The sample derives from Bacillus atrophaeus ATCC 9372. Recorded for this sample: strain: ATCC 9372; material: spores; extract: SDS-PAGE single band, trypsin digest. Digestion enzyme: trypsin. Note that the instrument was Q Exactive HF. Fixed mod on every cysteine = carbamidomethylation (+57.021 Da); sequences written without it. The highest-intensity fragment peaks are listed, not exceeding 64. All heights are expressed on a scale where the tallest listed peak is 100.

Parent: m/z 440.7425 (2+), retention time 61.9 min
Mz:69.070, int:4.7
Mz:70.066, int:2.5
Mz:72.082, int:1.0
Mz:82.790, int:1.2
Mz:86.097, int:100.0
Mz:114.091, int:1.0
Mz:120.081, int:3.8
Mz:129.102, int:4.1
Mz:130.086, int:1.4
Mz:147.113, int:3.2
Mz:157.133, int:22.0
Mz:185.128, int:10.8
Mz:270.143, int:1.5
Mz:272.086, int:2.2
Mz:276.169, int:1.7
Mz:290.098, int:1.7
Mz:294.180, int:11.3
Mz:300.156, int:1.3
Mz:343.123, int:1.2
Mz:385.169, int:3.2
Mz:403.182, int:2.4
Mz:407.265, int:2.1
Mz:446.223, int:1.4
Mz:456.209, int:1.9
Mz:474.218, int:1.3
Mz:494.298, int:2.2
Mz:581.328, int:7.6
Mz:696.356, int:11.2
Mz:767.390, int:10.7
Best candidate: IADSSLFK
Posterior probability: 0.99
Formula: C40H65N9O13
Precursor mass error: +0.3 ppm
Bond coverage: 7 of 7
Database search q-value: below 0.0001
Protein: OxdC1 (BATR1942_09125, A0ABM5LXZ9)
Position in protein: 251-258
Species: Bacillus atrophaeus
Order not fixed by the main ion series: none
Peaks accounted for: imm(L/I) = 86.097, a2 = 157.133, y2 = 294.180, y6 = 696.356, b2 = 185.128, y7 = 767.390, y5 = 581.328, y1-18 = 129.102, imm(F) = 120.081, y1 = 147.113, internal DSSL = 403.182, y4 = 494.298, internal DSS-18 = 272.086, y3 = 407.265, b5-18 = 456.209, y2-18 = 276.169, internal DSS = 290.098, a5 = 446.223, y1-17 = 130.086, b3 = 300.156, b5 = 474.218